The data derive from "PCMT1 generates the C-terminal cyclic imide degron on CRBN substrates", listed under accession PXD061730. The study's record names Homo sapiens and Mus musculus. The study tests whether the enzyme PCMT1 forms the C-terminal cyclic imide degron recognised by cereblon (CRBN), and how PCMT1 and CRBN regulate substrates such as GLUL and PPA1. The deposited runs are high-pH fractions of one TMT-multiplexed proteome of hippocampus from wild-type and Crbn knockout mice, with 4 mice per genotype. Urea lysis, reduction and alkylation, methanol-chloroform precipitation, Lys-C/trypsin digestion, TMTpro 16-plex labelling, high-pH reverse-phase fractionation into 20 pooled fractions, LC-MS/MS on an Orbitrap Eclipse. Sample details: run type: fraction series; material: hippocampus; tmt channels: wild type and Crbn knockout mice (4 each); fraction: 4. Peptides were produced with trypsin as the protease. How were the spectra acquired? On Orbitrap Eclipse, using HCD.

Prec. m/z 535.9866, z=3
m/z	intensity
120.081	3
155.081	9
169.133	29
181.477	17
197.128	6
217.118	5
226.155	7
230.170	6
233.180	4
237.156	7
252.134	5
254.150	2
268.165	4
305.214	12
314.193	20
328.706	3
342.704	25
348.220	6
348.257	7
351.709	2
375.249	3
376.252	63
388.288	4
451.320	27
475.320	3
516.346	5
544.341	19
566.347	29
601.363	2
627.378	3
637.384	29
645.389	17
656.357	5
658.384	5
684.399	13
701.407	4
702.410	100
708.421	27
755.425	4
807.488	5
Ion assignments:
155.081  internal GP
169.133  internal PV-CO
197.128  internal PV
254.150  internal GPV
268.165  internal PVA
305.214  whole tag
348.257  a(1)
376.252  b(1)
451.320  y(1)
516.346  a(3)
544.341  b(3)
566.347  y(2)
627.378  b(4)-H2O
637.384  y(3)
645.389  b(4)
684.399  b(5)-H2O
702.410  b(5)
708.421  y(4)
807.488  y(5)
Suggested sequence: [+304.2071]-APATGPVAADK[+304.2071]
Conf.: high, 99%
Close rivals: none
Modified residues: a TMTpro tag on the N-terminus and a TMTpro tag on K11
Formula: C59[13C]14H122N14[15N]4O21
Monoisotopic mass: 1604.9383 Da
Mass error: -0.2 ppm
Bonds covered: 9 of 10
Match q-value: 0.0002
Neutral mass: 1604.938 Da